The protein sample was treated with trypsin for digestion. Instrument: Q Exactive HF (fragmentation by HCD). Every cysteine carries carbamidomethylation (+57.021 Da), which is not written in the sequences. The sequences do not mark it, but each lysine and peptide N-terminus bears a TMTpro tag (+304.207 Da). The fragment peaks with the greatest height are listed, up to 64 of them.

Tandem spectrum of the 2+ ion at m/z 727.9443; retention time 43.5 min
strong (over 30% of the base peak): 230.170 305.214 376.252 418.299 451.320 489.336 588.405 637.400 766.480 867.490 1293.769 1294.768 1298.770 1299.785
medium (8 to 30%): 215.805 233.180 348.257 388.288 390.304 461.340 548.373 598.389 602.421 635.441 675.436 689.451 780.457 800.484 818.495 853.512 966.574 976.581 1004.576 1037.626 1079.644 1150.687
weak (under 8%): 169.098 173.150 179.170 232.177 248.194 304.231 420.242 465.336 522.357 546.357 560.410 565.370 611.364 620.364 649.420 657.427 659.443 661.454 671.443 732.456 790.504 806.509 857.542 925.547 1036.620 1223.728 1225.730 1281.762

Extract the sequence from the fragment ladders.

The precursor at m/z 727.9443, charge 2+, has a neutral mass of 1453.874 Da.

Reading from the C-terminal end, the y series starts at water plus a proton (19.018):
y1 451.320: +432.302 = K(+304.21)
y2 637.400: +186.080 = W
y3 780.457: +143.057 = E(+14.02)
y4 867.490: +87.033 = S
y6 1079.644: +212.154 = perhaps L/I + V (order unknown)
The whole peptide (MH+) lies 375.24 above the last y ion, matching A with the terminal +304.21

b series (read from the N-terminus; start 1.007, a proton):
b1 376.252: +375.245 = A with the terminal +304.21
b2 489.336: +113.084 = L/I
b3 588.405: +99.069 = V
b4 675.436: +87.031 = S
b5 818.495: +143.059 = E(+14.02)
b6 1004.576: +186.081 = W
Beyond the last b ion, up to the whole peptide (MH+, less water): 432.29 = K(+304.21)

The peptide that matches is ALVSE(+14.02)WK, with a calculated mass of 1453.879 Da. Note that the steps do not separate L from I.

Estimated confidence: 90%
Annotated peaks:
  305.214 tag ion
  348.257 a1
  376.252 b1
  451.320 y1
  461.340 a2
  489.336 b2
  560.410 a3
  588.405 b3
  637.400 y2
  657.427 b4-H2O
  675.436 b4
  780.457 y3
  790.504 a5
  800.484 b5-H2O
  818.495 b5
  867.490 y4
  976.581 a6
  1004.576 b6
  1079.644 y6